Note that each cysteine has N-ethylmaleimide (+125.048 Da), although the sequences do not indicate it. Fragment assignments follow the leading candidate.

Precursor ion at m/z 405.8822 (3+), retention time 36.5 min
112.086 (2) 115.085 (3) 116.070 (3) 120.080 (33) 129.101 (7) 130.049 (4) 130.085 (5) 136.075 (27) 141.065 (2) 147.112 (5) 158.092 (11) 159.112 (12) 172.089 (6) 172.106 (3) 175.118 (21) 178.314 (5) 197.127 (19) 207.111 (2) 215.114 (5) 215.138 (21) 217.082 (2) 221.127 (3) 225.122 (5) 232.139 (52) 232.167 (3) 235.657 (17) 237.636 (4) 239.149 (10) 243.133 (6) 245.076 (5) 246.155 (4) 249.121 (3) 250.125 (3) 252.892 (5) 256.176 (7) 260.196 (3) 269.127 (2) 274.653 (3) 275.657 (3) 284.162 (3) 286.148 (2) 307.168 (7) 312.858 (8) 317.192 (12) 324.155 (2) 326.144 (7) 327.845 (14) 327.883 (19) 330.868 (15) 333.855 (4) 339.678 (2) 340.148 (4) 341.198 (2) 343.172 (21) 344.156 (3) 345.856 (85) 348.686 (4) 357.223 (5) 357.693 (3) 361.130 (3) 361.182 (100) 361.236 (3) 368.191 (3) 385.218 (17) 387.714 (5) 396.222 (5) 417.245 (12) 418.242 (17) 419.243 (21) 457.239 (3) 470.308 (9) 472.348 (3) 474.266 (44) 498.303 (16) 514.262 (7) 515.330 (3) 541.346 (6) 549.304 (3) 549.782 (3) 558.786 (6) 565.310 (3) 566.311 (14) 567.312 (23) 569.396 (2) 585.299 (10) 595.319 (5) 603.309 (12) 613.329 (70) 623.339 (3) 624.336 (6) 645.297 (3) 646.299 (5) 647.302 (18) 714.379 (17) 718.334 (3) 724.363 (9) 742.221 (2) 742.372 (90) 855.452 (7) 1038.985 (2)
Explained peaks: y1 +R at 175.118 | y2 +G at 232.139 | y3 +E at 361.182 | y4 +L at 474.266 | y4^2 at 237.636 | y5 +E at 603.309 | y6 +D at 718.334 | y9^2 +REL at 558.786 | b2 +VR at 256.176 | b3 +E at 385.218 | b4 +L at 498.303 | b5 +D at 613.329 | b5^2 at 307.168 | b6 +E at 742.372 | b7 +L at 855.452 | y1-17 at 158.092 | y2-17 at 215.114 | y3-18 at 343.172 | y3-17 at 344.156 | y3-18^2 at 172.089 | y4-17 at 457.239 | y5-18 at 585.299 | y9-18^2 at 549.782 | b2-17 at 239.149 | b2-17^2 at 120.080 | b3-17 at 368.191 | b5-18 at 595.319 | b6-18 at 724.363 | a3 at 357.223 | a4 at 470.308 | a6 at 714.379 | internal EL-28 at 215.138 | internal DE-28 at 217.082 | internal EL-18 at 225.122 | internal EL at 243.133 | internal DE at 245.076 | internal RE at 286.148 | internal RELD at 514.262 | R-17 immonium at 112.086
What it could be:
1. VRELDELEGR	confident
Mods: none
Mass error: -0.6 ppm
Matched intensity: 57%
Cleavages seen: 9 of 9
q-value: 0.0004
Precursor neutral mass: 1214.625 Da

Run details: Species in the dataset: Yarrowia lipolytica and Rhodotorula toruloides. Conditions of this sample: strain: IFO0880; material: cells; method: label-free data-dependent acquisition, Orbitrap Fusion Lumos. Digestion protease: trypsin. The experiment used HCD for fragmentation.